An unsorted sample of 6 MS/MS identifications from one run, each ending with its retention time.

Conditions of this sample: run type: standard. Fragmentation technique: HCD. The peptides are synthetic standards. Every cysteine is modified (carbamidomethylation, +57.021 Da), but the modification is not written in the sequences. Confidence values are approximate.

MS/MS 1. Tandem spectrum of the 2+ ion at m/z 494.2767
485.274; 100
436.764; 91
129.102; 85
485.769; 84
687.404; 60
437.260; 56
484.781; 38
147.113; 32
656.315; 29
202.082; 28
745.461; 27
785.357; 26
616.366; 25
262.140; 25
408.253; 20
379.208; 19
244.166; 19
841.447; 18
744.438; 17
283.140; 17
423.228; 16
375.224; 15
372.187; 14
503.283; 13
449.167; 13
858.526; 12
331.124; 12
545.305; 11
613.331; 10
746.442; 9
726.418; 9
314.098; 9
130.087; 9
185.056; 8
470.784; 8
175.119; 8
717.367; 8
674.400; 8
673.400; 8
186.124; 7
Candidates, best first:
- DGKALQLDK, 99%
Marked peaks: y1 at 147.113 | y2 at 262.140 | y3 at 375.224 | y4 at 503.283 | y5 at 616.366 | y6 at 687.404 | y7^2 at 408.253 | y8^2 at 436.764 | b4 at 372.187 | b5 at 485.274 | b6 at 613.331 | b7 at 726.418 | b8 at 841.447 | y1-H2O at 129.102 | y1-NH3 at 130.087 | b3-H2O at 283.140 | precursor-NH3^2 at 485.769 | GK internal at 186.124
Eluted at 20.9 min

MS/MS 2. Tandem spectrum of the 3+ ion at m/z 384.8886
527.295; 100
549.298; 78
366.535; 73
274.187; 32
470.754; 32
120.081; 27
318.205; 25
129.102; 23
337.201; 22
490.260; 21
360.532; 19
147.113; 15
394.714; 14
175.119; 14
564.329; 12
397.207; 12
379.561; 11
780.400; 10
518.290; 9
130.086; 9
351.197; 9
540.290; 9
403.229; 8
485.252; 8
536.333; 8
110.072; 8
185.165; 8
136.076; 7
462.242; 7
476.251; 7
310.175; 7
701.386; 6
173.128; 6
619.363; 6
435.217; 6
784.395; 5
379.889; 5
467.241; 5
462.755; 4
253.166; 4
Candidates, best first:
- VLRFFSEVR, 99%
Marked peaks: y1 at 175.119 | y2 at 274.187 | y3 at 403.229 | y4 at 490.260 | y6 at 784.395 | y7^2 at 470.754 | y8^2 at 527.295 | y7-NH3^2 at 462.242 | y8-H2O^2 at 518.290 | a2 at 185.165 | LRFF internal at 564.329 | Imm-F at 120.081
Eluted at 37.6 min

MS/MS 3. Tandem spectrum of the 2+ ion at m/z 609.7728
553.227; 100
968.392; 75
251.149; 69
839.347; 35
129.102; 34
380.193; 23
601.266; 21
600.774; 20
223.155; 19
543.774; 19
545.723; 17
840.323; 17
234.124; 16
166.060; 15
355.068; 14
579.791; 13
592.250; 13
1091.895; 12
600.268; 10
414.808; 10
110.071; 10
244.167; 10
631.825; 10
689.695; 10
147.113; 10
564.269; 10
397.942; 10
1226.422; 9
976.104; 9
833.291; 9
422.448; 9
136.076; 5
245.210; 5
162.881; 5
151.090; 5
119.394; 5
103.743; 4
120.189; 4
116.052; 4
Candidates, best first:
- LHECSECRK, 98%
Marked peaks: y1 at 147.113 | y6 at 839.347 | y7 at 968.392 | y8^2 at 553.227 | b2 at 251.149 | b3 at 380.193 | y1-H2O at 129.102 | a2 at 223.155 | precursor-H2O^2 at 600.774 | precursor-NH3^2 at 601.266 | Imm-H at 110.071
Eluted at 14.7 min

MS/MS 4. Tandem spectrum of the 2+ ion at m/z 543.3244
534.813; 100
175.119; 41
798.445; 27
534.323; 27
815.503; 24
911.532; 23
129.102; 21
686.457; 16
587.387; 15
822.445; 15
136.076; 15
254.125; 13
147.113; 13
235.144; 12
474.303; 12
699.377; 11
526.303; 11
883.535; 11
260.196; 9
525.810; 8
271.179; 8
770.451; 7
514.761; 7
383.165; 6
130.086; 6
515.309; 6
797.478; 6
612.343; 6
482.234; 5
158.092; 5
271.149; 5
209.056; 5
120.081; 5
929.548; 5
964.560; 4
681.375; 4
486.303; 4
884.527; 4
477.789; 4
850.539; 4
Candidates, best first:
- NREVISVLR, 99%
Marked peaks: y1 at 175.119 | y4 at 474.303 | y5 at 587.387 | y6 at 686.457 | y7 at 815.503 | y8^2 at 486.303 | b2 at 271.149 | b5 at 612.343 | b6 at 699.377 | b7 at 798.445 | b8 at 911.532 | y1-NH3 at 158.092 | y2-NH3 at 271.179 | y8-NH3^2 at 477.789 | b2-NH3 at 254.125 | b3-NH3 at 383.165 | b4-NH3 at 482.234 | a7 at 770.451 | a8 at 883.535 | precursor-H2O^2 at 534.323 | precursor-NH3^2 at 534.813
Eluted at 30.9 min

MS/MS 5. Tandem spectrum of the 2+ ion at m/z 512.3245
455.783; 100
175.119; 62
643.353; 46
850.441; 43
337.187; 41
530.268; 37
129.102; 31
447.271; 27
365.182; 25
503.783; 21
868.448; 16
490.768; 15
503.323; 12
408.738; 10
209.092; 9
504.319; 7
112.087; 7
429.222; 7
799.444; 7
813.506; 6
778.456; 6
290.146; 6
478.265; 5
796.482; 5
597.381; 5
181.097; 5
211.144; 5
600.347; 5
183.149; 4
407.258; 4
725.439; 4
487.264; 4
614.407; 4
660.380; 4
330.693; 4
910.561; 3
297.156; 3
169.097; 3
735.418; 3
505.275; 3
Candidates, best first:
- IPAQGIRIR, 95%
Marked peaks: y1 at 175.119 | y5 at 614.407 | y7 at 813.506 | y7^2 at 407.258 | y8 at 910.561 | y8^2 at 455.783 | b2 at 211.144 | y5-NH3 at 597.381 | y6-NH3 at 725.439 | y7-NH3 at 796.482 | y8-NH3^2 at 447.271 | a2 at 183.149 | precursor-H2O^2 at 503.323 | PAQ internal at 297.156 | Imm-R-NH3 at 112.087
Eluted at 24.7 min

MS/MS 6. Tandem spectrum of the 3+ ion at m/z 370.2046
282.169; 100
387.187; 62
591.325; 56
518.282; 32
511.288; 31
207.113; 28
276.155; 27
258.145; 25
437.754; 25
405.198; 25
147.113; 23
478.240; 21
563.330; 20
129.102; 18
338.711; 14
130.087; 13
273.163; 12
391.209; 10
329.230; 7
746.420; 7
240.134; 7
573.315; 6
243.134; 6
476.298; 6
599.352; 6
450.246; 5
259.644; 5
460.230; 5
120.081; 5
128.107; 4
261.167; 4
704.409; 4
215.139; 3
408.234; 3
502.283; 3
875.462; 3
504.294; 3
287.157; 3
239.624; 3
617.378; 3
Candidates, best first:
- SFRSLIEEK, 99%
Marked peaks: y1 at 147.113 | y2 at 276.155 | y3 at 405.198 | y4 at 518.282 | y4^2 at 259.644 | y7^2 at 437.754 | y8^2 at 511.288 | b3 at 391.209 | b4 at 478.240 | b4^2 at 239.624 | b5 at 591.325 | b6 at 704.409 | y1-H2O at 129.102 | y1-NH3 at 130.087 | y2-H2O at 258.145 | y3-H2O at 387.187 | y8-H2O^2 at 502.283 | b4-H2O at 460.230 | b5-H2O at 573.315 | a2 at 207.113 | a4 at 450.246 | a5 at 563.330 | IE-CO internal at 215.139 | IE internal at 243.134 | FRSL internal at 504.294 | Imm-F at 120.081
Eluted at 29.7 min